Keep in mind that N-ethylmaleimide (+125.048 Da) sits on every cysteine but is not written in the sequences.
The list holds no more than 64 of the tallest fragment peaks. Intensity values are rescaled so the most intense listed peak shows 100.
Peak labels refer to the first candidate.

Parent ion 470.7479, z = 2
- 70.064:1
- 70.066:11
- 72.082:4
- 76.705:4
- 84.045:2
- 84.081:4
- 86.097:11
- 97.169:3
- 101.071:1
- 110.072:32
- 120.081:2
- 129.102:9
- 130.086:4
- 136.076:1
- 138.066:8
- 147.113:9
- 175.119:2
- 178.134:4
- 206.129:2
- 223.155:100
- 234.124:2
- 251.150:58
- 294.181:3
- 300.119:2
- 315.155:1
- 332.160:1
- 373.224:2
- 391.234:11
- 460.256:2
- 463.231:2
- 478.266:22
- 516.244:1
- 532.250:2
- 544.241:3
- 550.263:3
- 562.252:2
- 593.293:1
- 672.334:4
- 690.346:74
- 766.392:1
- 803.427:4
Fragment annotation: 147.11 -> y1 +K, 294.18 -> y2 +F, 391.23 -> y3 +P, 478.27 -> y4 +S, 593.29 -> y5 +D, 690.35 -> y6 +P, 803.43 -> y7 +I, 251.15 -> b2 +HI, 463.23 -> b4 +PD, 550.26 -> b5 +S, 129.10 -> y1-H2O, 130.09 -> y1-NH3, 373.22 -> y3-H2O, 460.26 -> y4-H2O, 672.33 -> y6-H2O, 532.25 -> b5-H2O, 315.16 -> b6-H2O++, 223.16 -> a2, 300.12 -> internal-PDS, 332.16 -> internal-SPF, 544.24 -> internal-PDSPF, 70.07 -> imm(P), 84.08 -> imm(K-NH3), 86.10 -> imm(L/I), 110.07 -> imm(H), 120.08 -> imm(F)
Peptide matches:
  HIPDSPFK (99%)
Chemical formula: C44H65N11O12; Calculated monoisotopic mass: 939.4814 Da; Cleavages seen: 7 of 7; Order not fixed by the main ion series: none

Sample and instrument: Derived from Drosophila melanogaster. Conditions of this sample: strain: S2R+; material: cells; genotype: control knockdown (lacZ dsRNA). Peptides were produced with trypsin as the protease. These are HCD spectra acquired on Q Exactive Plus.